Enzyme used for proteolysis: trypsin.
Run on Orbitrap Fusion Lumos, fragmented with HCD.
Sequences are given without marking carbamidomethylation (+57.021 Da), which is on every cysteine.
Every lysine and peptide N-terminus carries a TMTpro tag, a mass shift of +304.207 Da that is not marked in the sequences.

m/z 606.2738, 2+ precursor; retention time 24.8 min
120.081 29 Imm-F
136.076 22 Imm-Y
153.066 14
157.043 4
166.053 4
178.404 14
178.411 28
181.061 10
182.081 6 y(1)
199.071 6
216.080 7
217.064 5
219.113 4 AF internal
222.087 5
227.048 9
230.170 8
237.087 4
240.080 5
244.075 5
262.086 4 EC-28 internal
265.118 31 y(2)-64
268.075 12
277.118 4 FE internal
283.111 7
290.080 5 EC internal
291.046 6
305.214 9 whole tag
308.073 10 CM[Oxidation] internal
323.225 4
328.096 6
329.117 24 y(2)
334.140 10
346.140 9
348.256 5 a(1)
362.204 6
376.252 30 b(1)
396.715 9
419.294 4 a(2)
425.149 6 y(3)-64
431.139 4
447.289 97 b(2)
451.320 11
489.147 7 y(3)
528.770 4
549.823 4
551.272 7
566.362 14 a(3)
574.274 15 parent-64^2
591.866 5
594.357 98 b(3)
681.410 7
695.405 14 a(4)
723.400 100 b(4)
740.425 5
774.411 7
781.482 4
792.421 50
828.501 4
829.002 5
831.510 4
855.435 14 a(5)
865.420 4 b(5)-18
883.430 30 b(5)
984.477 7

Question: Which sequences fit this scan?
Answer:
  AAFECM[Oxidation]Y | 0.99

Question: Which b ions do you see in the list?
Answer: b1, b2, b3, b4 and b5.